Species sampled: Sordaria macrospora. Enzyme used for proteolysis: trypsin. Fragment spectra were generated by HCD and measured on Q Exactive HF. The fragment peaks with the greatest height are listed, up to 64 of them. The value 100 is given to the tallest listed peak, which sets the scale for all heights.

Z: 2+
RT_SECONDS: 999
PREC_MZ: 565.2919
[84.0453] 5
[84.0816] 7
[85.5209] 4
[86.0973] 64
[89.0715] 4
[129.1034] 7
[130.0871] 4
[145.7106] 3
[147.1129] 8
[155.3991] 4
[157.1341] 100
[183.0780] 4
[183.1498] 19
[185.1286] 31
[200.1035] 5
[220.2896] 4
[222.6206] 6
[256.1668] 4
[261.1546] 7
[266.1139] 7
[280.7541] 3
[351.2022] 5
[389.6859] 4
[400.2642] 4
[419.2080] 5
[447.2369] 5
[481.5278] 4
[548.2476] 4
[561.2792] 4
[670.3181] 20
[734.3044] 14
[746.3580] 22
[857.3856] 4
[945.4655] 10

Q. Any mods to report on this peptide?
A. No.

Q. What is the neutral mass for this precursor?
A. 1128.569 Da [(m/z − 1.00728) × 2].

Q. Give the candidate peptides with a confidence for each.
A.
1. AIAQGQNWNK (0.99)

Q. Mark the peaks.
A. 84.0453 is Q-NH3 immonium; 84.0816 is K-NH3 immonium; 86.0973 is L/I immonium; 129.1034 is y1-H2O; 130.0871 is y1-NH3; 147.1129 is y1; 157.1341 is a2; 185.1286 is b2; 200.1035 is internal AQ; 256.1668 is b3; 261.1546 is y2; 447.2369 is y3; 561.2792 is y4; 746.3580 is y6; 857.3856 is y7-NH3; 945.4655 is y8

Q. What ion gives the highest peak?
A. At m/z 157.1341 the ion is a2, which denotes the first 2 residues (AI), charge 1+, minus CO.